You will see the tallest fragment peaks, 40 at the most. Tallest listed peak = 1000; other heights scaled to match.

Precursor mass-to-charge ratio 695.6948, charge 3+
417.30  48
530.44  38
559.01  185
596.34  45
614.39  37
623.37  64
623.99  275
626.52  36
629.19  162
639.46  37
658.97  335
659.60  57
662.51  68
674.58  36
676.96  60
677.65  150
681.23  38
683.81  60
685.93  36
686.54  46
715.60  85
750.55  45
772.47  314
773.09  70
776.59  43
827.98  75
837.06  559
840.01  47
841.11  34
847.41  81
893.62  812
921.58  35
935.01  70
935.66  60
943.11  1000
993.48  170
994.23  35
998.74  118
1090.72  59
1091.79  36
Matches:
1) VTVLENIAEGPDADRIMNK, probability 0.99
Modified residues: none
Chemical formula: C88H149N25O31S
Error: +2.6 ppm
Matched intensity: 68%
Cleavages seen: 11 of 18
Order taken from the database: A8-E9, P11-D12, D14-K19
Identified fragments: y6 = 776.59; y7 = 847.41; y9²⁺ = 530.44; y10²⁺ = 559.01; y12²⁺ = 658.97; y13²⁺ = 715.60; y14²⁺ = 772.47; y15²⁺ = 837.06; y16²⁺ = 893.62; y17²⁺ = 943.11; y17³⁺ = 629.19; y18²⁺ = 993.48

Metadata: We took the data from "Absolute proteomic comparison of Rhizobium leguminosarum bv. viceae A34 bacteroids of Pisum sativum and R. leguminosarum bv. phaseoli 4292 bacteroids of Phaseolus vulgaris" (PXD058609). Protease: trypsin. Mass spectrometer LTQ Orbitrap, fragmentation CID. Fragments were measured at unit resolution, so match them within 0.5 m/z.